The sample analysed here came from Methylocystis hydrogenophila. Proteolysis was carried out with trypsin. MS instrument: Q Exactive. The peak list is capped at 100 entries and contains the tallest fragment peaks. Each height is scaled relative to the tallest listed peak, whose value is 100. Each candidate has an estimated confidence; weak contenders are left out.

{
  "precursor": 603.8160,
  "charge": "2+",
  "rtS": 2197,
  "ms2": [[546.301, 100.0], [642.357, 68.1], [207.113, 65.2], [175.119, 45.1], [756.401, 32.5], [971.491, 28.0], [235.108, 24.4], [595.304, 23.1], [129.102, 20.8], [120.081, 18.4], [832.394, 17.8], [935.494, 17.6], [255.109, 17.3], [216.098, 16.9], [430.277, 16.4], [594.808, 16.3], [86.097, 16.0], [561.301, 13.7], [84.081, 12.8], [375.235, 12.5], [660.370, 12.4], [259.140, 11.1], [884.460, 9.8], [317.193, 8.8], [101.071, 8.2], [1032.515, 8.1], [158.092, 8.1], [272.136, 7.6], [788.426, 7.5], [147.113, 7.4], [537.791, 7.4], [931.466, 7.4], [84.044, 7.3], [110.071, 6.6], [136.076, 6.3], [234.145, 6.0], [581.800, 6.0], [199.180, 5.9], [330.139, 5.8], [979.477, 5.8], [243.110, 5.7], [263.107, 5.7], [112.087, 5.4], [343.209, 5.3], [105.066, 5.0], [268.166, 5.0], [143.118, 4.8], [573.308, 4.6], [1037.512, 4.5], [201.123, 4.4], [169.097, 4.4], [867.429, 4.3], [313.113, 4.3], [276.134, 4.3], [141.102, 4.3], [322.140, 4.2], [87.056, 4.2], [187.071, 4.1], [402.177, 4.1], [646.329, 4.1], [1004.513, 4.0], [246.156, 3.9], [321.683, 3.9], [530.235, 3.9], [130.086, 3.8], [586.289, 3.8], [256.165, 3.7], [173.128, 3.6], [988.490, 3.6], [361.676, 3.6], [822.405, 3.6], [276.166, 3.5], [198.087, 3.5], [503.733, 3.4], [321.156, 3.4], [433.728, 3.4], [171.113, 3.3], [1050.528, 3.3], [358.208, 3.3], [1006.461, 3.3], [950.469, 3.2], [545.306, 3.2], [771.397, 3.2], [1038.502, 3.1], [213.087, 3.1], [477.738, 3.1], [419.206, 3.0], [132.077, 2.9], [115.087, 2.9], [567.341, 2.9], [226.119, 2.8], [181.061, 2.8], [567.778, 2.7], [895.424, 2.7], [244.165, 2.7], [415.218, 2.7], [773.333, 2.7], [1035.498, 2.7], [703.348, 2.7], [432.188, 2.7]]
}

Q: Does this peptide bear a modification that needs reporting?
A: No modifications to list.

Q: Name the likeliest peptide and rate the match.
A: DRFQVGEVTR [99%]

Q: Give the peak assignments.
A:
- y1, 175.12
- y2, 276.17
- y3, 375.24
- y5, 561.30
- y6, 660.37
- y7, 788.43
- y8, 935.49
- y9++, 546.30
- b2, 272.14
- b3, 419.21
- b5, 646.33
- b6, 703.35
- b7, 832.39
- b8, 931.47
- b9, 1032.52
- y1-NH3, 158.09
- y2-NH3, 259.14
- y3-NH3, 358.21
- y6-H2O, 642.36
- y6-H2O++, 321.68
- y7-NH3, 771.40
- y9-NH3++, 537.79
- b2-NH3, 255.11
- b3-NH3, 402.18
- b4-NH3, 530.24
- a9, 1004.51
- precursor-H2O++, 594.81
- precursor-NH3++, 595.30
- int VT-CO, 173.13
- int GE, 187.07
- int VT, 201.12
- int FQ, 276.13
- immonium E-H2O, 84.04
- immonium Q, 101.07
- immonium R-NH3, 112.09
- immonium F, 120.08
Probable co-eluting peptide: SFSQNPDLAAR, 2+, precursor 603.30. Ions: b2 235.11, y2 246.16, y3 317.19, b3 322.14, y4 430.28, y5 545.31, y7 756.40, y8 884.46, y9 971.49